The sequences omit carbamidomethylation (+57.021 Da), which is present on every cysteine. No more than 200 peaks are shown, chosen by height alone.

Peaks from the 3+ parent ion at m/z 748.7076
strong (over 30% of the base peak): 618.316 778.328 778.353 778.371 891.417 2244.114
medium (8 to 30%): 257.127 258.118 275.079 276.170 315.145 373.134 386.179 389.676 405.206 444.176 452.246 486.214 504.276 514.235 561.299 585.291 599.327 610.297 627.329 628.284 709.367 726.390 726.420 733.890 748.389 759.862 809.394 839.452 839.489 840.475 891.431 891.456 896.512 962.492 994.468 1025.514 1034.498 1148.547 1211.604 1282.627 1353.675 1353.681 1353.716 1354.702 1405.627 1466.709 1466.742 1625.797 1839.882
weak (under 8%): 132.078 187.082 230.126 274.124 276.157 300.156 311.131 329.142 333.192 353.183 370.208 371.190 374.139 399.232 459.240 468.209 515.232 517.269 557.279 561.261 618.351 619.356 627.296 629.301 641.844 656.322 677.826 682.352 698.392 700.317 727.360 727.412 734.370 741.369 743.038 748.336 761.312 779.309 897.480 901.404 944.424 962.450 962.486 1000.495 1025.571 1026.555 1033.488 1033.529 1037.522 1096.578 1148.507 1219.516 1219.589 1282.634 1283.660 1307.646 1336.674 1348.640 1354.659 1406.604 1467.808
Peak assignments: y2 +TR 276.17, y3 +E 405.21, y4 +V 504.28, y5 +G 561.30, y6 +G 618.32, y7 +C 778.35, y7²⁺ 389.68, y8 +I 891.43, y9 +A 962.49, y10 +A 1033.53, y10²⁺ 517.27, y11 +D 1148.55, y12 +A 1219.59, y12²⁺ 610.30, y13 +E 1348.64, y14 +G 1405.63, y15²⁺ +L 759.86, y16²⁺ +V 809.39, b2 +AW 258.12, b3 +Q 386.18, b4 +Q 514.24, b5 +I 627.33, b6 +V 726.39, b7 +L 839.49, b8 +G 896.51, b9 +E 1025.51, b10 +A 1096.58, b11 +D 1211.60, b12 +A 1282.63, b13 +A 1353.68, b14 +I 1466.74, b18 1839.88, y7-NH3 761.31, y9-H2O 944.42, b6-NH3 709.37, b13-NH3 1336.67, a2 230.13, a5 599.33, a6 698.39, precursor-NH3³⁺ 743.04, precursor 2244.11, int(QQ) 257.13, int(IC) 274.12, int(CGG) 275.08, int(LGE) 300.16, int(WQ) 315.15, int(ADAA) 329.14, int(QQI) 370.21, int(LGEA) 371.19, int(GEAD) 373.13, b4+i 515.23, b13+i 1354.70
Suggested sequence: AWQQIVLGEADAAICGGVETR [99%]
Chemical formula: C96H154N28O32S | Calculated mass: 2243.1005 Da | Observed mass: 2243.101 Da | Order taken from the database: A1-W2, T20-R21

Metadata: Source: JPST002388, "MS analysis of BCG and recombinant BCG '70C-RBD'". Recorded for this sample: organism: Mycobacterium bovis BCG; medium: Sauton medium; extract: SDS-PAGE gel band, in-gel trypsin digest. Peptides were produced with trypsin as the protease. Data acquired on TripleTOF 5600.